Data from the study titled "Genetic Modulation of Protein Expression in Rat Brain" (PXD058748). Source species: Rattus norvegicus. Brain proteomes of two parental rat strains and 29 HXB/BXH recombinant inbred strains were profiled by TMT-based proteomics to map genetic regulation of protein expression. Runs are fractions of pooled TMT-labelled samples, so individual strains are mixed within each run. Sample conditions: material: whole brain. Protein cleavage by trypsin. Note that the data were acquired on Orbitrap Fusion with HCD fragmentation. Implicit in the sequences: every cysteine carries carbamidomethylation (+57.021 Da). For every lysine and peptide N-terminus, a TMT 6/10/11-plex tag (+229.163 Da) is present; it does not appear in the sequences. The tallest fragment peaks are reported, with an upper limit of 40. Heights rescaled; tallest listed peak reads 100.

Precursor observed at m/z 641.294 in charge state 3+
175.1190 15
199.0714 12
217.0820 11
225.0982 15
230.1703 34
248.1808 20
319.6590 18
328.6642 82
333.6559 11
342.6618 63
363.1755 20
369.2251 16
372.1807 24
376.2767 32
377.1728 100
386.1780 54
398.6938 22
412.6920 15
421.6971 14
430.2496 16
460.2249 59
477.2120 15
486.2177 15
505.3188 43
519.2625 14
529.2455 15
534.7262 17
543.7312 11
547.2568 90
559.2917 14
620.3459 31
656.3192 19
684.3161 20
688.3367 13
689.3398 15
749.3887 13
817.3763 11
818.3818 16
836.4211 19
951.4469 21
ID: DDSHSAEDSEDEK - firm, 99%
Molecular formula: C71[13C]8H122N18[15N]2O35; Monoisotopic mass: 1920.8591 Da; Matched intensity: 72%; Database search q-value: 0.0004
Annotated peaks: y1 (376.2767) | y2 (505.3188) | y3 (620.3459) | y4 (749.3887) | y5 (836.4211) | y6 (951.4469) | b2 (460.2249) | b3 (547.2568) | b4 (684.3161) | b4++ (342.6618) | b5++ (386.1780) | b6++ (421.6971) | b7++ (486.2177) | b8++ (543.7312) | b3-H2O (529.2455) | b4-H2O++ (333.6559) | b5-H2O++ (377.1728) | b6-H2O++ (412.6920) | b7-H2O++ (477.2120) | b8-H2O++ (534.7262) | a3 (519.2625) | a4 (656.3192) | internal-SE-H2O (199.0714) | internal-SE (217.0820) | internal-SH (225.0982) | intact tag (230.1703)